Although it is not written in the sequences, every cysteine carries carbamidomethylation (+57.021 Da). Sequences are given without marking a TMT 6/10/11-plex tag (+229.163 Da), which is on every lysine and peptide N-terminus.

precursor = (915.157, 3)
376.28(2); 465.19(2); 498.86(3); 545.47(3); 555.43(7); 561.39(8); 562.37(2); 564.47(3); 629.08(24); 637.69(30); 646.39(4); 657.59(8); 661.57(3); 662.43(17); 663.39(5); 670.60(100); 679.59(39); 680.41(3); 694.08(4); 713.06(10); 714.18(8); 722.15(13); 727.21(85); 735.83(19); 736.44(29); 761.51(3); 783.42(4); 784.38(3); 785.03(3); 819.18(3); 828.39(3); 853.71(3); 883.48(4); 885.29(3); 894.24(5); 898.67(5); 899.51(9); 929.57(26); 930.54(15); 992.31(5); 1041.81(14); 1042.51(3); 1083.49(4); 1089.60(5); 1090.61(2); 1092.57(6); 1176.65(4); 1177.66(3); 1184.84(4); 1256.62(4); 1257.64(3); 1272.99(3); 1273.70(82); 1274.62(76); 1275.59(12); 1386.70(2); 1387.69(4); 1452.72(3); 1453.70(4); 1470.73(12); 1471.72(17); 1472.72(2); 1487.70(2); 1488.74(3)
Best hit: VSMVHGSSLETLPSCPAVTGQK
Conf.: 99%
Modified residues: only the fixed ones | Calculated monoisotopic mass: 2742.4450 Da | Backbone bonds with an ion: 13 of 21 | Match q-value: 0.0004 | Protein match: A-kinase anchor protein 11 (AKAP11, Q9UKA4) | Species: Homo sapiens
Explained peaks: 376.28 = y1 | 545.47 = y8 2+ | 561.39 = y3 | 562.37 = y3 isotope | 564.47 = b9 2+ | 629.08 = b10 2+ | 637.69 = y10 2+ | 646.39 = b4 | 662.43 = y4 | 663.39 = y4 isotope | 670.60 = b11-H2O 2+ | 679.59 = b11 2+ | 727.21 = b12-H2O 2+ or y19-H2O 3+ | 761.51 = y5 | 783.42 = b5 | 929.57 = y7 | 930.54 = y7 isotope | 1041.81 = b18 2+ | 1089.60 = y8 | 1090.61 = y8 isotope | 1176.65 = y9 | 1177.66 = y9 isotope | 1184.84 = b21 2+ | 1273.70 = y10 | 1274.62 = y10 isotope | 1386.70 = y11 | 1470.73 = b12 | 1487.70 = y12

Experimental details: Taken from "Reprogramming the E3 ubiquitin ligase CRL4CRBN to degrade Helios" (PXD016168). The origin of the sample is Homo sapiens. The sample: run type: fraction series; strain: Jurkat; material: cells; health: T-cell acute lymphoblastic leukemia cell line; time: 4 hours; tmt channels: vehicle (DMSO) x3, ALV1 1 µM, ALV2 1 µM; fraction: 2. Peptides were produced with trypsin as the protease. Run on Orbitrap Fusion Lumos, fragmented with CID. Fragment masses are of low resolution, good to about 0.5 m/z.